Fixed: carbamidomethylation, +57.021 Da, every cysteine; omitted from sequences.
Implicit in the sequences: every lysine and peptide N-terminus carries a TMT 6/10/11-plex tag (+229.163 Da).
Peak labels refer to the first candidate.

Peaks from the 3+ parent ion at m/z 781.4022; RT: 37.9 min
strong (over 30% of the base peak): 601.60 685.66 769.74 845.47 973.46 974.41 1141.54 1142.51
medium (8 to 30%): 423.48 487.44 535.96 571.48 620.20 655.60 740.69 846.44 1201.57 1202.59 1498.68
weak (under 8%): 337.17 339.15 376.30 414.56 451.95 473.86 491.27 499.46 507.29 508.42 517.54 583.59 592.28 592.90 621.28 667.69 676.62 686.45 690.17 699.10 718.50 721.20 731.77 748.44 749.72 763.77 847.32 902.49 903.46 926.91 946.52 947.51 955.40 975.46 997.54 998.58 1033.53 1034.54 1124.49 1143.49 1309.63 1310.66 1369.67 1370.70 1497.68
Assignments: 376.30 y1 +K, 491.27 y2 +D, 748.44 y4 +QE, 845.47 y5 +P, 423.48 y5^2+, 946.52 y6 +T, 473.86 y6^2+, 1033.53 y7 +S, 1201.57 y9 +PA, 601.60 y9^2+, 1369.67 y11 +PA, 685.66 y11^2+, 902.49 b7, 973.46 b8 +A, 487.44 b8^2+, 535.96 b9^2+ +P, 1141.54 b10 +A, 571.48 b10^2+, 1309.63 b12 +PA, 655.60 b12^2+, 1497.68 b14 +ST, 592.28 y9-H2O^2+, 955.40 b8-H2O, 1124.49 b10-NH3, 740.69 b14-H2O^2+, 620.20 y3 or b11^2+, 846.44 y5 isotope, 903.46 b7 isotope, 974.41 b8 isotope
ID: SLNGGDEAPAPASTPQEDK [near certain]
Modifications: only the fixed ones
Chemical formula: C93[13C]8H162N24[15N]2O37
Calculated mass: 2341.1803 Da
Precursor error: +1.9 ppm
Intensity explained: 70%
Bonds covered: 10 of 18
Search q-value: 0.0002
Taxon: Homo sapiens

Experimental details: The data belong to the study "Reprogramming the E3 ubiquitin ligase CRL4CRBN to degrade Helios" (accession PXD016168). In terms of species, the sample is from Homo sapiens. Urea lysis, reduction/alkylation, methanol/chloroform precipitation, LysC/trypsin digestion, TMT 11-plex labelling, high-pH reversed-phase fractionation into 24 pooled fractions; nanoLC 190 min gradient on Orbitrap Fusion Lumos. Sample conditions: run type: fraction series; strain: Jurkat; material: cells; health: T-cell acute lymphoblastic leukemia cell line; time: 4 hours; tmt channels: vehicle (DMSO) x3, ALV1 1 µM, ALV2 1 µM; fraction: 4. Digestion was done with trypsin. MS/MS on Orbitrap Fusion Lumos, fragmentation by CID. Low-resolution MS/MS; allow 0.5 m/z on fragment masses.